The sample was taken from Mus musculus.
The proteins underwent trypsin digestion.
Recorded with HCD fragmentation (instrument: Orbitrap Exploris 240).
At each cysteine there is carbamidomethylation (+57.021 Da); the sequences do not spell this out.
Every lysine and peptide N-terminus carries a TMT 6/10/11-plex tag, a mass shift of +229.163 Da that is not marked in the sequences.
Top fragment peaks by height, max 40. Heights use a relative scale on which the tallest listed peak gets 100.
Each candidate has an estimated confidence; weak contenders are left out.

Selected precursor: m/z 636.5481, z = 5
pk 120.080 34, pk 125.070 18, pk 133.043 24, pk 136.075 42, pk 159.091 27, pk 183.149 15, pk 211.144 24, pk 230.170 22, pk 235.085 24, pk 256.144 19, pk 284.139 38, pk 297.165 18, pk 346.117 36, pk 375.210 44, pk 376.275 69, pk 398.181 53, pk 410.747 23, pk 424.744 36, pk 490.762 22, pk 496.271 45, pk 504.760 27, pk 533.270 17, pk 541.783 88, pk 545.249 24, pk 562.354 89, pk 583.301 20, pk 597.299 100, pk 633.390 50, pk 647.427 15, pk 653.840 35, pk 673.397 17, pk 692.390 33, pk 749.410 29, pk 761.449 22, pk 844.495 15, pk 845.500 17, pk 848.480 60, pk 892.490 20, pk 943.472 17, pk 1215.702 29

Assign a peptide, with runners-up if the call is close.
HEPVGVCGQIIPWNFPLLMQAWK
Confidence in the match: 0.99

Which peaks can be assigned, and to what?
immonium F	120.080
immonium C(cam)	133.043
immonium W	159.091
int. IP-CO	183.149
int. IP	211.144
intact tag	230.170
int. PW-CO	256.144
int. PW	284.139
b3++	297.165
int. CGQ	346.117
b5++	375.210
y1+	376.275
int. PWN	398.181
b6++	424.744
b2+	496.271
b7++	504.760
b8++	533.270
int. PWNF	545.249
y2+	562.354
b9++	597.299
y3+	633.390
b10++	653.840
b4+	692.390
b5+	749.410
y4+	761.449
b6+	848.480
y5+	892.490
y8+	1215.702

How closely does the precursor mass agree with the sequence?
+0.5 ppm, based on a calculated m/z of 636.5478.

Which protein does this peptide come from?
Aldehyde dehydrogenase, mitochondrial (Aldh2, P47738), residues 175 to 197.

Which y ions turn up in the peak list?
y1, y2, y3, y4, y5 and y8.